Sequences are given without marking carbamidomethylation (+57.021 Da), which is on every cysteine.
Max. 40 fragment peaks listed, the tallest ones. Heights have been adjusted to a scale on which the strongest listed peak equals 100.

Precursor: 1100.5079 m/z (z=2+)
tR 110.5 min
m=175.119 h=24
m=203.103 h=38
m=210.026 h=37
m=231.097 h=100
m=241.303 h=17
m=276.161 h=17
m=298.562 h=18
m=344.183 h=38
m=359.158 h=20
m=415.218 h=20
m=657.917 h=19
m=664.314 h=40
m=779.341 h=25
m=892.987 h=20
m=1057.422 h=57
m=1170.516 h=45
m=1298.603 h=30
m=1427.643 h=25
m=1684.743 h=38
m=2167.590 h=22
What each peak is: 175.119 -> y1, 203.103 -> a2, 231.097 -> b2, 344.183 -> b3, 359.158 -> internal TQE, 415.218 -> b4, 664.314 -> y4, 779.341 -> y5, 1057.422 -> y7, 1170.516 -> y8, 1298.603 -> y9, 1427.643 -> y10, 1684.743 -> y12
ID: TEIATQEEKIYDDYYYR (prob. 0.99)
PTMs: none; Molecular formula: C99H142N22O35; Precursor mass error: +0.2 ppm; Explained intensity: 77%; Backbone bonds with an ion: 11 of 16; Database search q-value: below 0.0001; Species: Leishmania tarentolae; Precursor neutral mass: 2199.001 Da; Stretches of unproven order: T1-E2, Q6-E7, Y11-D12

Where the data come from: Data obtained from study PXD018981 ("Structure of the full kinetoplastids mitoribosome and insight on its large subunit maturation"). Species listed for the study: Leishmania tarentolae and Trypanosoma cruzi cruzi. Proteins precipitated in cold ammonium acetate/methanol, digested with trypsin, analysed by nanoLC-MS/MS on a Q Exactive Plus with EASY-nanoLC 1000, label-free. The sample was digested using trypsin. Fragmentation mode: HCD.